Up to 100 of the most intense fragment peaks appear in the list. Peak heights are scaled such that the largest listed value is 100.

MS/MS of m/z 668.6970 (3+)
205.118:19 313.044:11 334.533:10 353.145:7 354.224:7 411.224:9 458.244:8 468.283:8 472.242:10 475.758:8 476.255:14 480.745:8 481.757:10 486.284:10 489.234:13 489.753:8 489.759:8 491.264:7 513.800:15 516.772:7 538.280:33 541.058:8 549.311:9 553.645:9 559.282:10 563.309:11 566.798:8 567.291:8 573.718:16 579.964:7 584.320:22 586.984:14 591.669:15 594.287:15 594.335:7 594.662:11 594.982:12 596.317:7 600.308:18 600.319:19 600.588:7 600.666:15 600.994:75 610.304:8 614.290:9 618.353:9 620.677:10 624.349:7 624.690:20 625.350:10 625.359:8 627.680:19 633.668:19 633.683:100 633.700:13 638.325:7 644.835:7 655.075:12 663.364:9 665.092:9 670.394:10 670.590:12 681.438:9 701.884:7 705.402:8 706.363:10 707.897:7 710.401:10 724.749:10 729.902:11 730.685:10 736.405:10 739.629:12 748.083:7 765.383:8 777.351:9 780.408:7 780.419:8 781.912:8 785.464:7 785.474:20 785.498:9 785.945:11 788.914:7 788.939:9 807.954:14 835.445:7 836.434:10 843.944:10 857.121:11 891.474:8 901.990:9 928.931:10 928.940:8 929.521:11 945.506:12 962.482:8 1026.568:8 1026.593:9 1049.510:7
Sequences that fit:
1. SFRVSKDASPGSPLEKLVS (confidence 0.90)
Modified residues: none
Formula: C88H146N24O29
Error: +0.2 ppm
Cleavages seen: 8 of 18
Protein: Hydroxymethylglutaryl-CoA synthase, mitochondrial (Hmgcs2, P54869)
Taxon: Mus musculus
Observed mass: 2003.069 Da
Stretches of unproven order: S1-K6, D7-A8, P13-K16, V18-S19
Peak identities:
205.118 → y(2)
785.474 → y(7)
929.521 → y(9)
1026.593 → y(10)
513.800 → y(10)++
705.402 → b(6)
891.474 → b(8)
489.753 → b(9)++
538.280 → b(10)++
566.798 → b(11)++
610.304 → b(12)++
843.944 → b(16)++
584.320 → y(12)-NH3++
480.745 → b(9)-H2O++
706.363 → b(14)-H2O++
835.445 → b(16)-NH3++

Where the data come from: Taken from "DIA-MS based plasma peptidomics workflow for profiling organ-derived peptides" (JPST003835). Origin (species): Mus musculus. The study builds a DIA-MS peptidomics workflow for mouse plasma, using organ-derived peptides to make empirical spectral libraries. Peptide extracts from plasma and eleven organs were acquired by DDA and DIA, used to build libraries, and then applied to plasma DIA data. Conditions of this sample: material: liver; extract: endogenous peptide extract. Protease digestion: not performed. The mass spectrometer used for acquisition was timsTOF HT.